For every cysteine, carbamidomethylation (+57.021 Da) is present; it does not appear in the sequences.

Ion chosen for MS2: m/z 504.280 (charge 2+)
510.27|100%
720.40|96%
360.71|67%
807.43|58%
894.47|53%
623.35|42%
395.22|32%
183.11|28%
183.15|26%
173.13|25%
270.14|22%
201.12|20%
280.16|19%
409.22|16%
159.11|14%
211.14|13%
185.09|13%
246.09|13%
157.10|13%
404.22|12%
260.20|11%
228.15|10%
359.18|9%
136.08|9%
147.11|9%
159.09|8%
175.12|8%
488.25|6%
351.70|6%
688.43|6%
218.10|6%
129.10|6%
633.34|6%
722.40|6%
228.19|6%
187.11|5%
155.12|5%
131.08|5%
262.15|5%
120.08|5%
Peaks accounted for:
y1 +R: 175.12
y2 +S: 262.15
y3 +F: 409.22
y4 +T: 510.27
y5 +I: 623.35
y6 +P: 720.40
y6++: 360.71
y7 +S: 807.43
y7++: 404.22
y8 +S: 894.47
b2 +LS: 201.12
y6-H2O++: 351.70
y7-H2O++: 395.22
b2-H2O: 183.11
b3-H2O: 270.14
a2: 173.13
internal SP-CO: 157.10
internal PI-CO: 183.15
internal SP: 185.09
internal PI: 211.14
F immonium: 120.08
Match: LSSPITFSR 0.99
Modifications: none | Calculated mass: 1006.5447 Da | Cleavages seen: 8 of 8 | Source protein: Serine protease 8 (PRSS8, F7BC37) | Protein positions: 155-163 | Taxon: Equus caballus | Measured neutral mass: 1006.545 Da

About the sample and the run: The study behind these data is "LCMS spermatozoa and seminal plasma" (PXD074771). The material is from Equus caballus. Paired proteomic comparison of seminal plasma and spermatozoa fractions obtained from the same ejaculates of adult stallions. The aim is to compare abundance-based functional specialization between the two semen compartments. Experimental condition: material: spermatozoa (semen pellet). Proteins were cut into peptides with trypsin. Run on Q Exactive HF, fragmented with HCD.